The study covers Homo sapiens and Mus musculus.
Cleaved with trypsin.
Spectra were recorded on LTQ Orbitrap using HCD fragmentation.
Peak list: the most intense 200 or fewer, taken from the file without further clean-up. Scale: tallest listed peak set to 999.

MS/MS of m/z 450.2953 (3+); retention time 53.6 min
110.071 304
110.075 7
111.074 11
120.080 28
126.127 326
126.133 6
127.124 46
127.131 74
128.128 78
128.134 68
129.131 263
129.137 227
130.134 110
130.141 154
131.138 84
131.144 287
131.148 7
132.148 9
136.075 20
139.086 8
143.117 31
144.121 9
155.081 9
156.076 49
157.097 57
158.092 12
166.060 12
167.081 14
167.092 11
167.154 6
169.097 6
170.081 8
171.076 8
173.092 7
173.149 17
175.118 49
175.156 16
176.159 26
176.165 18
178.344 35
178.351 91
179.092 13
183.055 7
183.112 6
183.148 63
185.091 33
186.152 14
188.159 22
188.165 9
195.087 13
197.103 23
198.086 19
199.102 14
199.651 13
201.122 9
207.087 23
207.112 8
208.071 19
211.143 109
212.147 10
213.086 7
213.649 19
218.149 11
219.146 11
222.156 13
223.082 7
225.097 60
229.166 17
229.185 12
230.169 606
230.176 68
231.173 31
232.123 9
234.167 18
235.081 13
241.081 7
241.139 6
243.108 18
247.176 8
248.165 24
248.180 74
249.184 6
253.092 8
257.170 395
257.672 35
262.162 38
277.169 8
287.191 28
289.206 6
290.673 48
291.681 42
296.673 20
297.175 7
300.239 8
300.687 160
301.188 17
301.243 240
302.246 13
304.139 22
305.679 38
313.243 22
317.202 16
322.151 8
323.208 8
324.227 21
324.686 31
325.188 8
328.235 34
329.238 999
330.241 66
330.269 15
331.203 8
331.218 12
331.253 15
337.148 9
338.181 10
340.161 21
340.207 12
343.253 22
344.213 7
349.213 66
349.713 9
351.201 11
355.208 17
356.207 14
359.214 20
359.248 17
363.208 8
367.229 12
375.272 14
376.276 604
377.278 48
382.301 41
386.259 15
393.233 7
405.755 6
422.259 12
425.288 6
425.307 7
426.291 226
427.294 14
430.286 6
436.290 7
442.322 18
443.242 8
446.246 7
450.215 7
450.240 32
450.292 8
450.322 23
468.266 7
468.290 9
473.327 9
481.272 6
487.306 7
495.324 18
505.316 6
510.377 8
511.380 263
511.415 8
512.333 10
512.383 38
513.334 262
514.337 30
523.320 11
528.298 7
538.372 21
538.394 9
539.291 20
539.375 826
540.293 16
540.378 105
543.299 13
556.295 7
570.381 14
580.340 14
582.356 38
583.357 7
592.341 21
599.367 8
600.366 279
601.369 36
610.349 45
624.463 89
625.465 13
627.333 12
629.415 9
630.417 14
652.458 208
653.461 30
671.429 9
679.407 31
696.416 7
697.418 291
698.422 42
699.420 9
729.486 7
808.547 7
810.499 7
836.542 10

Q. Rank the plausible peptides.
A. (tmt)-VPLLPSHK(tmt), very high, 99%

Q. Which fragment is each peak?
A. b1 (329.238), b3 (539.375), whole tag (230.169), y1 (376.276), y2^2 (257.170), reporter ion (126.127), imm H (110.071), y4 (697.418), reporter ion (131.144), y3 (600.366), reporter ion (129.131), a3 (511.380), y2 (513.334), a1 (301.243), reporter ion (129.137), b2 (426.291), b4 (652.458), y3^2 (300.687), reporter ion (130.141), reporter ion (130.134), internal-PL (211.143), b3 13C (540.378), a4 (624.463), reporter ion (131.138), reporter ion (128.128), reporter ion (127.131), reporter ion (128.134), b1 13C (330.241), y4^2 (349.213), internal-PL-CO (183.148), internal-SH (225.097), internal-PS-CO (157.097), y1 13C (377.278), reporter ion (127.124), y3-H2O^2 (291.681), y4 13C (698.422), y3-H2O (582.356), a3 13C (512.383), y3 13C (601.369), y2^2 13C (257.672), internal-PS (185.091), y4-H2O (679.407), whole tag 13C (231.173), b4 13C (653.461), y2 13C (514.337), internal-SH-CO (197.103), internal-SH-H2O (207.087), internal-PSH-H2O (304.139), internal-PLL (324.227), y2-H2O (495.324), y3^2 13C (301.188), y1-NH3 (359.248), b2 13C (427.294), internal-PS-H2O (167.081), a1 13C (302.246), a4 13C (625.465), y4-H2O^2 (340.207), imm H 13C (111.074), b6 (836.542), internal-PL 13C (212.147), y4 13C2 (699.420), y4^2 13C (349.713), reporter ion 13C (132.148), precursor^3 (450.292), internal-PSH (322.151), y3-H2O 13C (583.357), y5 (810.499), b7^2 (487.306), reporter ion (131.148), a6 (808.547), y5^2 (405.755), reporter ion (126.133)

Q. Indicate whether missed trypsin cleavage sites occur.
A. Missed sites: 0.

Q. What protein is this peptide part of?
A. Grainyhead-like protein 1 homolog (GRHL1, Q9NZI5, Homo sapiens), residues 446 to 453.

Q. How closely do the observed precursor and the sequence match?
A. The expected m/z is 450.2954, making the error -0.2 ppm.

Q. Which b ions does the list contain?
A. b1, b2, b3, b4, b6 and b7.